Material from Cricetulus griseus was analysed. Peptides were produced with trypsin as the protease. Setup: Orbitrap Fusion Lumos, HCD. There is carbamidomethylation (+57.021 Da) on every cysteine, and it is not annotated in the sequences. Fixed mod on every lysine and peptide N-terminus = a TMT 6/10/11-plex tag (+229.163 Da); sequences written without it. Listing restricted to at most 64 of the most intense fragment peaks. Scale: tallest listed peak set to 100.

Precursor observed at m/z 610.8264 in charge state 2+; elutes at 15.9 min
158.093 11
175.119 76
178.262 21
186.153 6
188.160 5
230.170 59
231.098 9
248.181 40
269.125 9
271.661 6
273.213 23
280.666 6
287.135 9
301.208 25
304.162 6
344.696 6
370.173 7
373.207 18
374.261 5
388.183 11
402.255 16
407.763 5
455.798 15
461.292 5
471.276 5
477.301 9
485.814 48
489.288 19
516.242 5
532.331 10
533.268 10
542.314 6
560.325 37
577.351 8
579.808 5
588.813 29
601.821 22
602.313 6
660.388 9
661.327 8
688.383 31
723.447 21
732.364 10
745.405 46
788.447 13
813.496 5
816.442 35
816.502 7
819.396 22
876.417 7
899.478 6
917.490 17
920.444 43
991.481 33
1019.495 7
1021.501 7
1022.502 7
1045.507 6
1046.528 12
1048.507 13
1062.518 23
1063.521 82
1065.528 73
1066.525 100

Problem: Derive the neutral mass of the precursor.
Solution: The calculation (m/z − 1.00728) × 2 returns 1219.638 Da.

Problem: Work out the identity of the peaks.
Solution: 175.12: y1 +R; 304.16: y2 +E; 533.27: y5 +GAT; 661.33: y6 +Q; 732.36: y7 +A; 819.40: y8 +S; 920.44: y9 +T; 301.21: b1 +A; 402.26: b2 +T; 489.29: b3 +S; 560.33: b4 +A; 688.38: b5 +Q; 745.41: b6 +G; 816.44: b7 +A; 917.49: b8 +T; 1046.53: b9 +E; 158.09: y1-NH3; 287.14: y2-NH3; 388.18: y3-NH3; 516.24: y5-NH3; 471.28: b3-H2O; 542.31: b4-H2O; 899.48: b8-H2O; 273.21: a1; 374.26: a2; 461.29: a3; 532.33: a4; 660.39: a5; 788.45: a7; 601.82: p-H2O²⁺; 602.31: p-NH3²⁺; 231.10: int TE; 230.17: whole tag

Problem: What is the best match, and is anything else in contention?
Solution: ATSAQGATER [0.99]

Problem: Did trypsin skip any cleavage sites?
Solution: No missed sites.

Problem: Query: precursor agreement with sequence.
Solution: Compared with the calculated m/z (610.8253), the error amounts to +1.9 ppm.

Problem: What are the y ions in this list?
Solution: y1, y2, y5, y6, y7, y8 and y9.

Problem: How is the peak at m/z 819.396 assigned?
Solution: Identity of m/z 819.396: y8 - the last 8 residues (SAQGATER), charge 1+.